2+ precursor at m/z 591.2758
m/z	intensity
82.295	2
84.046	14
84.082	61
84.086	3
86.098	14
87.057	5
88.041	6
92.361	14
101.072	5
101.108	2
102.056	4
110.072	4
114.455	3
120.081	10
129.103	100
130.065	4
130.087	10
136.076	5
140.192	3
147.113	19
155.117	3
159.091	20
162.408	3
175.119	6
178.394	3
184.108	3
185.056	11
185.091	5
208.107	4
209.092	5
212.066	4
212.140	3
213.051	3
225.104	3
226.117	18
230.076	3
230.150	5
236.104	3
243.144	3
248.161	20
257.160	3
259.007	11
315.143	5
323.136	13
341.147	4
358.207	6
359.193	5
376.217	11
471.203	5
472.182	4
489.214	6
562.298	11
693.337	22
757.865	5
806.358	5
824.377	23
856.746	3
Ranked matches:
- DNKMMWQTK, secure, 99%
Molecular formula: C50H80N14O15S2 | Precursor mass error: +0.1 ppm | Intensity explained: 69% | Bonds covered: 7 of 8 | Observed mass: 1180.537 Da
Identified fragments:
84.05 → immonium Q-NH3
84.08 → immonium K-NH3
87.06 → immonium N
88.04 → a1
101.07 → immonium Q
101.11 → immonium K
129.10 → y1-H2O
130.09 → y1-NH3
147.11 → y1
159.09 → immonium W
212.07 → b2-H2O
213.05 → b2-NH3
230.08 → b2
230.15 → y2-H2O
236.10 → b4-H2O^2+
248.16 → y2
341.15 → b3-NH3
358.21 → y3-H2O
359.19 → y3-NH3
376.22 → y3
471.20 → b4-H2O
472.18 → b4-NH3
489.21 → b4
562.30 → y4
693.34 → y5
806.36 → y6-H2O
824.38 → y6

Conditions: The sample was taken from Salmo salar. Sample details: material: skin mucus; time: 7 weeks of feeding. Enzyme used for proteolysis: trypsin. Spectra were acquired by HCD fragmentation; the instrument was Q Exactive.